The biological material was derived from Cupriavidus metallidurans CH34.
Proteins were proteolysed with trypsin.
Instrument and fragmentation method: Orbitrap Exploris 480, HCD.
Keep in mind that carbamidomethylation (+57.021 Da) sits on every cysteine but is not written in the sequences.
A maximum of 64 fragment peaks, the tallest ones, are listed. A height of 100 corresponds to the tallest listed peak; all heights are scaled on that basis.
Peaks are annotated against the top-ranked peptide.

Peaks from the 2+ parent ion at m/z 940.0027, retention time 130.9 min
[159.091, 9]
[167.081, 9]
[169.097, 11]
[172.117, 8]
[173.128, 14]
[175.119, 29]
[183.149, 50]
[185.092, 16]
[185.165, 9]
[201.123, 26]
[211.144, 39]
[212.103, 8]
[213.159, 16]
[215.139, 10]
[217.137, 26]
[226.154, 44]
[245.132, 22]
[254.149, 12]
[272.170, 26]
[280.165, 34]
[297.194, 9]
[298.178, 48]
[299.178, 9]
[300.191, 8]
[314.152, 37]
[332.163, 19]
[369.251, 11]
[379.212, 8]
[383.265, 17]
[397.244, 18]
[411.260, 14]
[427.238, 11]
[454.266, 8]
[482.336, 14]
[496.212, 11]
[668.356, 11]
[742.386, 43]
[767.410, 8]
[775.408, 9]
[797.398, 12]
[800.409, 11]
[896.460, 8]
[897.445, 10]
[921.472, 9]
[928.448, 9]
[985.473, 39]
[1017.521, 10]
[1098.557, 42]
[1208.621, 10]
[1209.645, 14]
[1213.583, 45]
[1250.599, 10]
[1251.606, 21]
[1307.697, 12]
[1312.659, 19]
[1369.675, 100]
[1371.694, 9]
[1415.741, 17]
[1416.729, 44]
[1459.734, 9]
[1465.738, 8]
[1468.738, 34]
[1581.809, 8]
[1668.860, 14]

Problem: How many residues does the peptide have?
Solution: It has 18 residues.

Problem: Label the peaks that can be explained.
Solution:
  1369.68 y13
  183.15 a2
  298.18 b3
  1213.58 y11
  742.39 y6
  1098.56 y10
  985.47 y9
  211.14 b2
  280.17 b3-H2O
  1468.74 y14
  175.12 y1
  201.12 int. SL
  1312.66 y12
  397.24 int. PSLV
  383.27 a4
  213.16 int. LV
  185.09 int. PS
  1668.86 y16
  411.26 b4
  173.13 int. SL-CO
  369.25 int. LVGV
  928.45 y8
  185.17 int. LV-CO
  167.08 int. PS-H2O
  1581.81 y15
  300.19 int. SLV
  454.27 int. PSLVG

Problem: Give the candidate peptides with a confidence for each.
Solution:
#1 LPSLVGVDLGADGYAIYR, very high

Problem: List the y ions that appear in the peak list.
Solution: y1, y6, y8, y9, y10, y11, y12, y13, y14, y15 and y16.

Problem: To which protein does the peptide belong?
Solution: Periplasmic chaperone PpiD (ppiD, Q1LM65), residues 567 to 584.